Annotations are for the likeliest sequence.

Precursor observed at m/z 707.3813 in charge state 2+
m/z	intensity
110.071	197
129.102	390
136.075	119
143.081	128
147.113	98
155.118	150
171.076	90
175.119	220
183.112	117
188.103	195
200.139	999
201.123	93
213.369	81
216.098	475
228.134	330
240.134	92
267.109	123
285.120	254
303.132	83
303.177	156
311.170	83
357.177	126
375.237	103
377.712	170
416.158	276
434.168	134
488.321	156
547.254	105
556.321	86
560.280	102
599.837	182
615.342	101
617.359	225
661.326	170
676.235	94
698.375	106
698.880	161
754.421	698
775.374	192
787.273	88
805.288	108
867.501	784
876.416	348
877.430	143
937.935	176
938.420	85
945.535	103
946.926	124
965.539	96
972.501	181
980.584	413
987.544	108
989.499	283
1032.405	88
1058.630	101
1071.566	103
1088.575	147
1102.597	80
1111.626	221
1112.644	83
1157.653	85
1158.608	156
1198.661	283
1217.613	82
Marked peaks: 175.119 y1 +R; 375.237 y3 +TV; 488.321 y4 +I; 617.359 y5 +E; 754.421 y6 +H; 377.712 y6++; 867.501 y7 +I; 980.584 y8 +I; 1111.626 y9 +M; 556.321 y9++; 1198.661 y10 +S; 599.837 y10++; 216.098 b2 +NT; 303.132 b3 +S; 434.168 b4 +M; 547.254 b5 +I; 285.120 b3-H2O; 416.158 b4-H2O; 188.103 a2; 698.375 parent-H2O++; 698.880 parent-NH3++; 183.112 int TV-H2O; 201.123 int TV; 267.109 int HE; 110.071 H immonium
Suggested sequence: NTSMIIHEITVR
ID confidence: confident
Formula: C60H104N18O19S
Cleavages seen: 9 of 11
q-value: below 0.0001
Neutral mass: 1412.748 Da
Order taken from the database: N1-T2, T10-V11
Likely also present: NIEMYDHEVITNTQEQR (3+), giving 228.134 b2; 303.177 y2; 357.177 b3; 560.280 y4; 661.326 y5; 775.374 y6; 876.416 y7; 989.499 y8; 1032.405 b8; 1088.575 y9; 1217.613 y10

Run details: The origin of the sample is Maribacter sp. MAR_2009_72. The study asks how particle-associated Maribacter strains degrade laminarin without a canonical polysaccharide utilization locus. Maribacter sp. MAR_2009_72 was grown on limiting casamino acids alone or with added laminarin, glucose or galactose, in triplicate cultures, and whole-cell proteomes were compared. Proteins were proteolysed with trypsin. Data were collected with HCD fragmentation on Q Exactive HF.